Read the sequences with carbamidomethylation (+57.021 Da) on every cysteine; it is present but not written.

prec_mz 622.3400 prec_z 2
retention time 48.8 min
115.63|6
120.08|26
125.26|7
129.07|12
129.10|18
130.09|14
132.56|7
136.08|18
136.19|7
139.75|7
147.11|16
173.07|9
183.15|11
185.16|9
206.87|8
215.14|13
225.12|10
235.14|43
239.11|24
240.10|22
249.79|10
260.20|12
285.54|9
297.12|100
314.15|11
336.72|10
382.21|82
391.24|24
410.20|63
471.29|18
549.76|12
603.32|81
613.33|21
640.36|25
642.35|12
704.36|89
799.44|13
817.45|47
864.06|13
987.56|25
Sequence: QQGLLTPDMLK
Est. probability: 0.99
PTMs: none | Elemental formula: C54H94N14O17S | Calculated monoisotopic mass: 1242.6642 Da | Backbone bonds with an ion: 8 of 10 | Protein match: ATP-dependent RNA helicase SUPV3L1, mitochondrial (SUPV3L1, Q8IYB8) | Species: Homo sapiens | Measured neutral mass: 1242.665 Da | Residues the ladder does not order: P7-D8
Peak assignments:
y1-H2O 129.10
y1-NH3 130.09
y1 147.11
int LT 215.14
b2-H2O 239.11
b2-NH3 240.10
y2 260.20
b3-NH3 297.12
b3 314.15
y3 391.24
b4-NH3 410.20
y5 603.32
parent-H2O^2+ 613.33
y6 704.36
y7-H2O 799.44
y7 817.45
y9 987.56

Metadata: The sample is from Homo sapiens. Fragmentation used: HCD.